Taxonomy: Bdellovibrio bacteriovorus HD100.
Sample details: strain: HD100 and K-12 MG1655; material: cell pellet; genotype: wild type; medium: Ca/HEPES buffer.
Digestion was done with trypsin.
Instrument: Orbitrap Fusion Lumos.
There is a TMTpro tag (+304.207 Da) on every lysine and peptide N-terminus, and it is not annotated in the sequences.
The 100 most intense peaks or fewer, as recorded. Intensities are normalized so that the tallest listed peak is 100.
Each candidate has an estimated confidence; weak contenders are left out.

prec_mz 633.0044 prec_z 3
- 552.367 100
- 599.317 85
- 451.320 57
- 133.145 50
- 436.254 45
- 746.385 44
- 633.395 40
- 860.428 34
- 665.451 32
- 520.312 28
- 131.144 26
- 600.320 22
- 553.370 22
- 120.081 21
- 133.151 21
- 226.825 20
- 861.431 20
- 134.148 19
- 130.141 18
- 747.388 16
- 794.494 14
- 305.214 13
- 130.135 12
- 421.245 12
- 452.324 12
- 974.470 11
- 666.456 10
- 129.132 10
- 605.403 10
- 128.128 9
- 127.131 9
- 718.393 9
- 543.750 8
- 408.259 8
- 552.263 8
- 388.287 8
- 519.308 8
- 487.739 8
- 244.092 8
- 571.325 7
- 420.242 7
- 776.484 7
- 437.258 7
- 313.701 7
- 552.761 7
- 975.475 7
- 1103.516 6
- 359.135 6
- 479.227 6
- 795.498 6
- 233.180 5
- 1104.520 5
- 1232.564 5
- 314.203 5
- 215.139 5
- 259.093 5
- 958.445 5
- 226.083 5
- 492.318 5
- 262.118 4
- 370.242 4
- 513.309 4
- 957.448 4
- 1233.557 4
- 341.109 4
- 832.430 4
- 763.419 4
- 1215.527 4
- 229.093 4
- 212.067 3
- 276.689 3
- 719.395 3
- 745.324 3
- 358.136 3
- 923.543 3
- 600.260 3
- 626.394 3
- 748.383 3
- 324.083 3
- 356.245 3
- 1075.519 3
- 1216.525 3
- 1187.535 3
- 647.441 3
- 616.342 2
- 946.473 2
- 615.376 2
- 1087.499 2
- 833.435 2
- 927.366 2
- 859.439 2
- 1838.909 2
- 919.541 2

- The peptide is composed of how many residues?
  Number of residues: 10.

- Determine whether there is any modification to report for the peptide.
  None.

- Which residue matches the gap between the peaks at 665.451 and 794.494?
  The residue mass of glutamate (E) is 129.043, which matches the gap of 129.043.

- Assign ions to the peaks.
  y1+ at 451.320, y2+ at 552.367, y2++ at 276.689, y3+ at 665.451, y4+ at 794.494, y5+ at 923.543, b1+ at 436.254, b2+ at 599.317, b3+ at 746.385, b4+ at 860.428, b5+ at 974.470, b6+ at 1103.516, b7+ at 1232.564, y3-H2O+ at 647.441, y4-H2O+ at 776.484, b5-NH3+ at 957.448, b7-NH3+ at 1215.527, a1+ at 408.259, a2+ at 571.325, a3+ at 718.393, a4+ at 832.430, a5+ at 946.473, a6+ at 1075.519, int(LT) at 215.139, int(NE-H2O) at 226.083, int(NN) at 229.093, int(NE) at 244.092, int(EE) at 259.093, int(FN) at 262.118, int(NNE) at 358.136, imm(F) at 120.081, intact tag at 305.214, reporter ion at 127.131, reporter ion at 128.128, reporter ion at 129.132, reporter ion at 130.135, reporter ion at 130.141, reporter ion at 131.144, reporter ion at 133.145, reporter ion at 133.151, reporter ion at 134.148, b1+ isotope at 437.258, y1+ isotope at 452.324, y2+ isotope at 553.370, b2+ isotope at 600.320, y3+ isotope at 666.456, a3+ isotope at 719.395, b3+ isotope at 747.388, y4+ isotope at 795.498, a4+ isotope at 833.435, b4+ isotope at 861.431, b5-NH3+ isotope at 958.445, b5+ isotope at 975.475, b6+ isotope at 1104.520, b7-NH3+ isotope at 1216.525, b7+ isotope at 1233.557

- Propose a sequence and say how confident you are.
  MYFNNEELTK [0.99]

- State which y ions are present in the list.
  y1, y2, y3, y4 and y5.

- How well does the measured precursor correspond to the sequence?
  The error is -1.8 ppm, given a calculated m/z of 633.0056.